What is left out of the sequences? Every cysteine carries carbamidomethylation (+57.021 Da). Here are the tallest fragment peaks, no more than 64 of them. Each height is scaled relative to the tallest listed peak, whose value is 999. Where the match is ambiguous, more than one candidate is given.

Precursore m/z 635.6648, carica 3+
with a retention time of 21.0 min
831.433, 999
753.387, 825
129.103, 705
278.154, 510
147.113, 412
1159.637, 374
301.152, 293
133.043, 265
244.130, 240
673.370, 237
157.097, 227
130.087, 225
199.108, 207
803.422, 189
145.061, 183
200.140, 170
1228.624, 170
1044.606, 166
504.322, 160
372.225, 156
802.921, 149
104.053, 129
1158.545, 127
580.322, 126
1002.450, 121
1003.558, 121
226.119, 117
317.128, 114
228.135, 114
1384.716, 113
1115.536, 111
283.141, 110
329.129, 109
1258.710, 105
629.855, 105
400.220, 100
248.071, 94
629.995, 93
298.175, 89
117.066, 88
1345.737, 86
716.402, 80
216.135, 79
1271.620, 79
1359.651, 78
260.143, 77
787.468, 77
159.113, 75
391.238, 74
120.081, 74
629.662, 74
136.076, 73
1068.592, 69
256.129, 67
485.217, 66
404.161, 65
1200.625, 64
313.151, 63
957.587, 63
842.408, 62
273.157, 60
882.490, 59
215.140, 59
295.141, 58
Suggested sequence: SGVGVCSVGVMRPDLIMK
Estimated probability: 99%
Mods: only the fixed ones; Chemical formula: C80H141N23O24S3; Cleavages seen: 12 of 17
Peak identities:
147.113	y1
278.154	y2
391.238	y3
504.322	y4
716.402	y6
1159.637	y10
580.322	y10^2+
1258.710	y11
629.855	y11^2+
1345.737	y12
673.370	y12^2+
753.387	y13^2+
802.921	y14^2+
831.433	y15^2+
145.061	b2
244.130	b3
301.152	b4
400.220	b5
129.103	y1-18
130.087	y1-17
260.143	y2-18
226.119	b3-18
283.141	b4-18
117.066	a2
216.135	a3
273.157	a4
372.225	a5
629.662	precursor-18^3+
629.995	precursor-17^3+
157.097	int GV
248.071	int CS
317.128	int GVC
404.161	int GVCS
104.053	imm M
133.043	imm C(cam)
803.422	y14^2+ iso1

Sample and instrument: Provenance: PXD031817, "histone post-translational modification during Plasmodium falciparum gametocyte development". Sampled organism(s): Plasmodium falciparum 3D7. Saponin-released gametocytes lysed in Triton buffer; histones acid-extracted (0.25 M HCl), TCA-precipitated, separated by SDS-PAGE, three gel slices digested with trypsin, chymotrypsin or elastase; NanoAcquity nanoLC coupled to Q Exactive Plus Orbitrap MS/MS. The proteins had been digested by trypsin. Measurements were performed with Q Exactive Plus as the instrument.